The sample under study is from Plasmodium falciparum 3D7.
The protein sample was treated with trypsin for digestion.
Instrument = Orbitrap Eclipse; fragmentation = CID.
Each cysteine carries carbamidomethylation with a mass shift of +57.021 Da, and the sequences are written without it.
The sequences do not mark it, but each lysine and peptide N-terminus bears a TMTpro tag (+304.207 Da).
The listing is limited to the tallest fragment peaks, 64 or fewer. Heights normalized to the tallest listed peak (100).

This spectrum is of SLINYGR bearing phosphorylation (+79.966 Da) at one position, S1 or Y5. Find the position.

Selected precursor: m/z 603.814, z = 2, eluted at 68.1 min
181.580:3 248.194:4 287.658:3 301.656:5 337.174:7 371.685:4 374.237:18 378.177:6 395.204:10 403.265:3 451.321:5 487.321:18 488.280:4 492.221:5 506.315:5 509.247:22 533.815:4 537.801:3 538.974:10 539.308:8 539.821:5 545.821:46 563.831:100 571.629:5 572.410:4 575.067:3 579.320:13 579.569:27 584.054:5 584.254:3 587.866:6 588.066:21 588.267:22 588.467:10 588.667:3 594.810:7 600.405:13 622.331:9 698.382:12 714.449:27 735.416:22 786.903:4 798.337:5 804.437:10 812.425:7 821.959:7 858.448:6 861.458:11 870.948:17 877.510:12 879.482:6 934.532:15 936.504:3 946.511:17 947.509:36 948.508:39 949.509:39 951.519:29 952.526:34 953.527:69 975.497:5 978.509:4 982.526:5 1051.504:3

Site assignment: S1 (S(ph)LINYGR). Evidence: y4 at 509.247, b3 at 698.382 and y6 at 735.416. Fits S1. Does not fit Y5.

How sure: 99%
Labelled peaks: 395.204 -> y3 +YGR, 509.247 -> y4 +N, 622.331 -> y5 +I, 735.416 -> y6 +L, 698.382 -> b3 +S(ph)LI, 812.425 -> b4 +N, 975.497 -> b5 +Y, 378.177 -> y3-NH3, 492.221 -> y4-NH3, 487.321 -> b2-H3PO4, 600.405 -> b3-H3PO4, 714.449 -> b4-H3PO4, 877.510 -> b5-H3PO4, 934.532 -> b6-H3PO4, 594.810 -> parent-H2O^2